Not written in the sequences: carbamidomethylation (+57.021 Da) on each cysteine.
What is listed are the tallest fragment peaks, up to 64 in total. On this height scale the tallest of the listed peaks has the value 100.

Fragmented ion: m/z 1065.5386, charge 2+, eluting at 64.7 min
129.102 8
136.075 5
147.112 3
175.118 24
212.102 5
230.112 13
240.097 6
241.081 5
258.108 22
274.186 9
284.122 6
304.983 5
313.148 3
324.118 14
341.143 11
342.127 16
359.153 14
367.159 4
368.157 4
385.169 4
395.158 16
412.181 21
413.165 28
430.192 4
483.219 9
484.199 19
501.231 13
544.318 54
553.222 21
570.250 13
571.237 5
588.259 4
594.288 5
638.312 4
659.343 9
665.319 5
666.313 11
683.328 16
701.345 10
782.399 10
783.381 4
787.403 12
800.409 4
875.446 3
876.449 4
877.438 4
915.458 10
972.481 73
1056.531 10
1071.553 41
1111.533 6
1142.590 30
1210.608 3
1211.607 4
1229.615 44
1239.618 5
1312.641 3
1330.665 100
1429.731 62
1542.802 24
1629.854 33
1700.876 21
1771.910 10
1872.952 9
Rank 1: QETAASLVTSAVGQQN(+0.98)GNVVR (high)
Backbone bonds with an ion: 17 of 20 | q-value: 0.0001 | Protein: Host cell factor 1 (Hcfc1, Q61191) | Location: 1053-1073 | Species: Mus musculus | Neutral mass: 2129.063 Da | Residues whose order the peaks leave open: Q1-E2, G17-V19
Peaks accounted for: y1 at 175.118, a2 at 230.112, b2-H2O at 240.097, b2-NH3 at 241.081, b2 at 258.108, y2 at 274.186, b3-H2O at 341.143, b3-NH3 at 342.127, b3 at 359.153, b4-H2O at 412.181, b4-NH3 at 413.165, b4 at 430.192, b5-H2O at 483.219, b5-NH3 at 484.199, b5 at 501.231, y5 at 544.318, b6-H2O at 570.250, b6-NH3 at 571.237, b6 at 588.259, y6 at 659.343, b7-H2O at 683.328, b7 at 701.345, b8-H2O at 782.399, b8-NH3 at 783.381, y7 at 787.403, b8 at 800.409, y8 at 915.458, y9 at 972.481, p-H2O^2 at 1056.531, y10 at 1071.553, y11 at 1142.590, y12-H2O at 1211.607, y12 at 1229.615, y13-H2O at 1312.641, y13 at 1330.665, y14 at 1429.731, y15 at 1542.802, y16 at 1629.854, y17 at 1700.876, y18 at 1771.910, y19 at 1872.952

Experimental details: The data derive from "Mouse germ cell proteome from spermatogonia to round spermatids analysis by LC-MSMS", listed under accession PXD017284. organism=Mus musculus. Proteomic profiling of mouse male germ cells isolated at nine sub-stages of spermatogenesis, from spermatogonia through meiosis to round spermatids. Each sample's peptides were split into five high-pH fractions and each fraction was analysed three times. Experimental condition: material: male germ cells; fraction: fraction 2. Proteins were subjected to digestion with trypsin. Instrument: Q Exactive HF; fragmentation: HCD.